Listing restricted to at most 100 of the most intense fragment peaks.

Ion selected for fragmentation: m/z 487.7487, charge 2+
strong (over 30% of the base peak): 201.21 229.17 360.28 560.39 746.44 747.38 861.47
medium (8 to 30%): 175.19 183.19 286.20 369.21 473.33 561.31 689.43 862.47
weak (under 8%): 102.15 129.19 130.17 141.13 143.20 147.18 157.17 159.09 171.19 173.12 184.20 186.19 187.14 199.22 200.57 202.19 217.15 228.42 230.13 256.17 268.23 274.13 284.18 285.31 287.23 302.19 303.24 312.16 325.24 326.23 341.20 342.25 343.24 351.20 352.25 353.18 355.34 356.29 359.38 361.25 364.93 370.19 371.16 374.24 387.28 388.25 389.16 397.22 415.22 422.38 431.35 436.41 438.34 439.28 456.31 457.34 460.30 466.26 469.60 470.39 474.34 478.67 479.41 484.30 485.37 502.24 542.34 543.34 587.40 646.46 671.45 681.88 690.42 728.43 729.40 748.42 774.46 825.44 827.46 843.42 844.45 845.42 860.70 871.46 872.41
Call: LDGESIGQR (confidence 99%)
Modified residues: none; Molecular formula: C39H67N13O16; Monoisotopic mass: 973.4829 Da; Mass error: -0.0 ppm; Share of listed intensity explained: 75%; Cleavages seen: 8 of 8; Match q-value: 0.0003; Protein match: DUF4015 domain-containing protein (Ccel_2402, B8I5J6); Taxon: Ruminiclostridium cellulolyticum; Precursor neutral mass: 973.483 Da; Stretches of unproven order: none
Ion assignments: y1-H2O+ at 157.17, y1+ at 175.19, a2+ at 201.21, b2+ at 229.17, b3+ at 286.20, y2+ at 303.24, y3-NH3+ at 343.24, y3+ at 360.28, y3+ isotope at 361.25, a4+ at 387.28, b4-H2O+ at 397.22, b4+ at 415.22, y4-NH3+ at 456.31, y4+ at 473.33, b5-H2O+ at 484.30, b5-H2O+ isotope at 485.37, b5+ at 502.24, y5-NH3+ at 543.34, y5+ at 560.39, y5+ isotope at 561.31, y6+ at 689.43, y6+ isotope at 690.42, y7-H2O+ at 728.43, y7+ at 746.44, y7+ isotope at 747.38, y8-H2O+ at 843.42, y8+ at 861.47, y8+ isotope at 862.47

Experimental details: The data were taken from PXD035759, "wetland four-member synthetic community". Proteins were proteolysed with trypsin. The peptide ions were fragmented by HCD; the mass spectrometer was LTQ Orbitrap Elite. Low-resolution MS/MS; allow 0.5 m/z on fragment masses.